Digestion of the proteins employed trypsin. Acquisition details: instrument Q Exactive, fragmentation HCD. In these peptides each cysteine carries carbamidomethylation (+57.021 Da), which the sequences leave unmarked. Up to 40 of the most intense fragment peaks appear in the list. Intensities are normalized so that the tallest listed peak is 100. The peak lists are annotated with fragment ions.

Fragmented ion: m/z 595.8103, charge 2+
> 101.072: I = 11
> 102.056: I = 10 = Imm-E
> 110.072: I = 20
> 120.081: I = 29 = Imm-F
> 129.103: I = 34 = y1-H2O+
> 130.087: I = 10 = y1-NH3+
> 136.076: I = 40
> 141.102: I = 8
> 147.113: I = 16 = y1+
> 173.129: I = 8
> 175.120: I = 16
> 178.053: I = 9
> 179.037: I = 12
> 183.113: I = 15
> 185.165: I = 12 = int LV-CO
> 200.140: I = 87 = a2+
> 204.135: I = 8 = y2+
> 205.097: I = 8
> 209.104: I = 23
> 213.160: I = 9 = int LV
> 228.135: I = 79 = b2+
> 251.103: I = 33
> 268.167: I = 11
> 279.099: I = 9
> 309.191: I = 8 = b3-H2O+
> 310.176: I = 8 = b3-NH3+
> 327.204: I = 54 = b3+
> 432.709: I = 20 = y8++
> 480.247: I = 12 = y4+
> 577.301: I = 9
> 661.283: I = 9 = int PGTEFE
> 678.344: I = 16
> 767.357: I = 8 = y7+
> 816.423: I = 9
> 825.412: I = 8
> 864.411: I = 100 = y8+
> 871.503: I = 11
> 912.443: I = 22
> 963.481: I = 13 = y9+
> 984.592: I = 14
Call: NLVPGTEFEGK
Certainty: 99%
Could also be: none
Mods: none | Elemental formula: C53H83N13O18 | Calculated mass: 1189.5979 Da | Backbone bonds with an ion: 6 of 10 | Peptide ends: one end was not made by the enzyme